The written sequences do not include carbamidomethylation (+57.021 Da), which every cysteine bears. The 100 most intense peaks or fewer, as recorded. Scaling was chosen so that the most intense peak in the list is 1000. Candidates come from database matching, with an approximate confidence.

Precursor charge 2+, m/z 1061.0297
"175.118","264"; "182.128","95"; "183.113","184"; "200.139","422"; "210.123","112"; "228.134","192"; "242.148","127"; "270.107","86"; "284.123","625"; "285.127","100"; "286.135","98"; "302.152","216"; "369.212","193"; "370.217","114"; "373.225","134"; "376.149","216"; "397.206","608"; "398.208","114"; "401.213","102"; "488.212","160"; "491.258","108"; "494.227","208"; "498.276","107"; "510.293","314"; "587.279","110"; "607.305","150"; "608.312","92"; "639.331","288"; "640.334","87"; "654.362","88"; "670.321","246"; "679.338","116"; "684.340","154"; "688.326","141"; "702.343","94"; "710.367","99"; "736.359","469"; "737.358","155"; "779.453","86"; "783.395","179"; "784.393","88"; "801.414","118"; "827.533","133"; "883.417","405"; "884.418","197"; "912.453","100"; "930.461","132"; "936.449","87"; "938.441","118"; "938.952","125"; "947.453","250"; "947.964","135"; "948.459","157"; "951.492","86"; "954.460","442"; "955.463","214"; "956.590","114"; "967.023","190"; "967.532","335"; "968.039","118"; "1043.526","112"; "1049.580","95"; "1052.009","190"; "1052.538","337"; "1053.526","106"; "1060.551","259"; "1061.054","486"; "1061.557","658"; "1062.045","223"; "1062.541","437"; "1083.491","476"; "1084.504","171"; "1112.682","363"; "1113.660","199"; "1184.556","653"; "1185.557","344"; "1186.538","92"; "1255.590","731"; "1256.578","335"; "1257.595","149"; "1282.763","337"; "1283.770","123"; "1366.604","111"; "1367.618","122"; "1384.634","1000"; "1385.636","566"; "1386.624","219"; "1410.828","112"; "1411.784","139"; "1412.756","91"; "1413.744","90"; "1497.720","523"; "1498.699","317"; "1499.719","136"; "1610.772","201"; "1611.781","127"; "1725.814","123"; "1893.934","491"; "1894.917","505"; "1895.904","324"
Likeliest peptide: QVPADLIEATEAFGSTTSQR 99%
Modifications: none
Error: +3.0 ppm
Matched intensity: 52%
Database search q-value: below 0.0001
Protein match: Glycine betaine ABC transporter (Permease) (BATR1942_20140, A0ABM5M490)
Residues: 177-196
Species: Bacillus atrophaeus
Precursor neutral mass: 2120.045 Da
Fragment ions: 175.118 y1+, 491.258 y4+, 679.338 y6+, 736.359 y7+, 883.417 y8+, 954.460 y9+, 1083.491 y10+, 1184.556 y11+, 1255.590 y12+, 1384.634 y13+, 1497.720 y14+, 1610.772 y15+, 1725.814 y16+, 1893.934 y18+, 947.453 y18++, 228.134 b2+, 936.449 y9-H2O+, 1366.604 y13-H2O+, 1367.618 y13-NH3+, 938.441 y18-H2O++, 210.123 b2-H2O+, 494.227 b5-NH3+, 607.305 b6-NH3+, 200.139 a2+, 1052.009 precursor-H2O++, 284.123 int. PAD, 397.206 int. PADL, 510.293 int. PADLI, 639.331 int. PADLIE, 285.127 int. PAD M+1, 398.208 int. PADL M+1, 608.312 b6-NH3+ M+1, 640.334 int. PADLIE M+1, 737.358 y7+ M+1, 884.418 y8+ M+1, 955.463 y9+ M+1, 1084.504 y10+ M+1, 1185.557 y11+ M+1, 1385.636 y13+ M+1, 1611.781 y15+ M+1

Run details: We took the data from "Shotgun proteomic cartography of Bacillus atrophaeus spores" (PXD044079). Source organism: Bacillus atrophaeus ATCC 9372. Conditions of this sample: strain: ATCC 9372; material: spores; extract: SDS-PAGE single band, trypsin digest. The peptides come from proteins digested with trypsin. Analysis was carried out on Q Exactive HF.